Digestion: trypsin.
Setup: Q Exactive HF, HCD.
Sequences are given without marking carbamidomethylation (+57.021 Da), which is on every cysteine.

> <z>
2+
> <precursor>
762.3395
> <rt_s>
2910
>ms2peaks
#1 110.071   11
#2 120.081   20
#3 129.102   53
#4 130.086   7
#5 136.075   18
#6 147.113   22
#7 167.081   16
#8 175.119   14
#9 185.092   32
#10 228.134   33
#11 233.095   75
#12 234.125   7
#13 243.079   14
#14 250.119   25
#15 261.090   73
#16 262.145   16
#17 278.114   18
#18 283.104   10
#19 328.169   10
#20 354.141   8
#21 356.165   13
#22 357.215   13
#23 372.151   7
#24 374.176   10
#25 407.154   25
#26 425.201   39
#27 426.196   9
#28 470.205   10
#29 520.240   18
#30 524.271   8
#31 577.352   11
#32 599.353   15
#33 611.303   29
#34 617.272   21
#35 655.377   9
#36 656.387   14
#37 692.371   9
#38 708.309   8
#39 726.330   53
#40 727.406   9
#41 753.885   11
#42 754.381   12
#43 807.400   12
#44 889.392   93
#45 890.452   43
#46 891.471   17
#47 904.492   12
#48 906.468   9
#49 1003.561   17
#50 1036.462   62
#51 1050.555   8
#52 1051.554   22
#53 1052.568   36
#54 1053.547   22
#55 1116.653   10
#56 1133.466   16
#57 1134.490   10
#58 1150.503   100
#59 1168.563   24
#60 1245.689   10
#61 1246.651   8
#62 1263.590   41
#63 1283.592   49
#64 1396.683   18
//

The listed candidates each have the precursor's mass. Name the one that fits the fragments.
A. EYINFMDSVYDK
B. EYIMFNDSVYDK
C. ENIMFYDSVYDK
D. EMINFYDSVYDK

Answer: D
Totals of matched b and y ions: 7 for A, 6 for B, 8 for C and 11 for D.

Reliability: confident
Peak labels: y_9 at 1150.50 | y_7 at 889.39 | a_2 at 233.10 | b_2 at 261.09 | y_8 at 1036.46 | y_1-H2O at 129.10 | y_6 at 726.33 | y_10 at 1263.59 | y_3 at 425.20 | int(IN) at 228.13 | y_5 at 611.30 | y_1 at 147.11 | b_5-H2O at 617.27 | imm(F) at 120.08 | imm(Y) at 136.08 | b_2-H2O at 243.08 | b_3-H2O at 356.17 | b_3 at 374.18 | b_4-H2O at 470.21 | y_4 at 524.27 | y_1-NH3 at 130.09